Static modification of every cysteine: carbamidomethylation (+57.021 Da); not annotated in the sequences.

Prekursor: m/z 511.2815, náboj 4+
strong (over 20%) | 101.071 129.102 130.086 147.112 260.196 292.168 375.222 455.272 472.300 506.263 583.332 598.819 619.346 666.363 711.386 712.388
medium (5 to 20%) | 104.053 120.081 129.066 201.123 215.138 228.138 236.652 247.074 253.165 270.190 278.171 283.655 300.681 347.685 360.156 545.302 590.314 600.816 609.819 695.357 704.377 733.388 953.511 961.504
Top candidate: IRANQQLEKDLNLMDIK
Reliability: near certain
Mods: none; Molecular formula: C87H152N26O28S; Calculated mass: 2041.0990 Da; Mass error: -1.0 ppm; Matched intensity: 85%; Bond coverage: 14 of 16; Protein: Ras GTPase-activating-like protein IQGAP2 (IQGAP2, Q13576); Residues: 815-831; Taxon: Homo sapiens; Observed mass: 2041.097 Da; Residues the ladder does not order: I1-R2, A3-N4
Ions assigned: 101.07 (immonium Q), 104.05 (immonium M), 129.10 (y1-H2O), 130.09 (y1-NH3), 147.11 (y1), 228.14 (b4++), 247.07 (int MD), 253.17 (b2-NH3), 260.20 (y2), 270.19 (b2), 283.66 (b5-NH3++), 292.17 (b5++), 347.69 (b6-NH3++), 360.16 (int LMD), 375.22 (y3), 455.27 (b4), 506.26 (y4), 545.30 (y9++), 583.33 (b5), 590.31 (b10-NH3++), 598.82 (b10++), 600.82 (y10-H2O++), 609.82 (y10++), 619.35 (y5), 666.36 (y11++), 711.39 (b6), 712.39 (b12++), 733.39 (y6), 953.51 (b8), 961.50 (y8)

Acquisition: Origin (species): Homo sapiens. Conditions of this sample: extract: whole proteome; method: triplex SILAC (light/medium/heavy), basic reversed-phase fractionation, Q Exactive; silac mix: light lenalidomide 1 uM, medium lenalidomide 10 uM, heavy DMSO; fraction: 07. Digested with trypsin. Ions fragmented via HCD.